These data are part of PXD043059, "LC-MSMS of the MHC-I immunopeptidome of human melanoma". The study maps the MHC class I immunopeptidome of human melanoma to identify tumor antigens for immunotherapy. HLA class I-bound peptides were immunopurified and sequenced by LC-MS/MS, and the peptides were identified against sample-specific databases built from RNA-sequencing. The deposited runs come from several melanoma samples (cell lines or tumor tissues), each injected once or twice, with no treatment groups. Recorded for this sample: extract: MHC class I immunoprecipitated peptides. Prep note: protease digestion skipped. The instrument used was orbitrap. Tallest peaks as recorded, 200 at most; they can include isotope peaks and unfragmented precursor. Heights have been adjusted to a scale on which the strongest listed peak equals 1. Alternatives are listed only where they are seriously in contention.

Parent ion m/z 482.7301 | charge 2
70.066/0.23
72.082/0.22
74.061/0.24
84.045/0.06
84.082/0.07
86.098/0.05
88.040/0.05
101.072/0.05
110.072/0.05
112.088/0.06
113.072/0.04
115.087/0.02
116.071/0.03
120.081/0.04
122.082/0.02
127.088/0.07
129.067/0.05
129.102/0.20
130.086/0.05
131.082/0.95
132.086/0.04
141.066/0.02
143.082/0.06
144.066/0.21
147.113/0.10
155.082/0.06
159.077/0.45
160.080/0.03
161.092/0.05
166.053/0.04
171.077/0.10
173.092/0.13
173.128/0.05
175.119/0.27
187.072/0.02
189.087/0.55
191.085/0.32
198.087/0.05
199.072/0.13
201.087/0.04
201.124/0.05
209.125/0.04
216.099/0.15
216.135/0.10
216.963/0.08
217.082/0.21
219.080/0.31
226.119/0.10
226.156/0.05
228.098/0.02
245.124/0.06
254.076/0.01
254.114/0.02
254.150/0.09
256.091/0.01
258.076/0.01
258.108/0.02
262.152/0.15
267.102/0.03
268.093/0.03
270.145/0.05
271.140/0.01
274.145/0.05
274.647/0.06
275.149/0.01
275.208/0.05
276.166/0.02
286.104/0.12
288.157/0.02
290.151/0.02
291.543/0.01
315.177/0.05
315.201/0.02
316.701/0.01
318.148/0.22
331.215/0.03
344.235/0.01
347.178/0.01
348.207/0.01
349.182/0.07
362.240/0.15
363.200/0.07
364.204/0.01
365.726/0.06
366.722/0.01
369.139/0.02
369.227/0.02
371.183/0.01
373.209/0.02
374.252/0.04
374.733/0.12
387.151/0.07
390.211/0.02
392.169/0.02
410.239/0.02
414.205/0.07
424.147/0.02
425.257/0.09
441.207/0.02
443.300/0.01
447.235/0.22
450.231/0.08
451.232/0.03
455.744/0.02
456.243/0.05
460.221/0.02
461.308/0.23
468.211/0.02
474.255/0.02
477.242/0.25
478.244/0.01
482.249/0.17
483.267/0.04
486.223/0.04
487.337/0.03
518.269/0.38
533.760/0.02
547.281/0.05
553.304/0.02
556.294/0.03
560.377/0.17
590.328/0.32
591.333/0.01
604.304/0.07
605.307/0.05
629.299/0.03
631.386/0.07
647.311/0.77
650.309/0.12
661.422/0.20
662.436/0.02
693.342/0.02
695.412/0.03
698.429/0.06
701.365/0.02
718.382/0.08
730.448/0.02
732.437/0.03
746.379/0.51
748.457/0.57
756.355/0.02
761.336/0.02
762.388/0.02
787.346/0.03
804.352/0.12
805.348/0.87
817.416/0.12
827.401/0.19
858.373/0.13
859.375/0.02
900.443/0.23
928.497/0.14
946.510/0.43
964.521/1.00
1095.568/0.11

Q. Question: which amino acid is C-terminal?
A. Arginine (R)

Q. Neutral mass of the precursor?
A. M = (m/z − 1.00728) × 2 = 963.446 Da.

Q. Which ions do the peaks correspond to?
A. 175.119: y1 +R, 262.152: y2 +S, 390.211: y3 +Q, 447.235: y4 +G, 518.269: y5 +A, 647.311: y6 +E, 746.379: y7 +V, 817.416: y8 +A, 219.080: b2 +M(ox)A, 318.148: b3 +V, 245.124: y2-NH3, 629.299: y6-H2O, 155.082: b2-CH4SO, 254.150: b3-CH4SO, 191.085: a2, 290.151: a3, 258.108: internal-EAG, 72.082: imm. V, 84.045: imm. E-H2O, 101.072: imm. Q, 112.088: imm. R-NH3

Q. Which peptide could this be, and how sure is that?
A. M(ox)AVEAGQSR (prob. 99%)

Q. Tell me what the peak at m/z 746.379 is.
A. m/z 746.379 is due to y7, that is, the last 7 residues (VEAGQSR), charge 1+.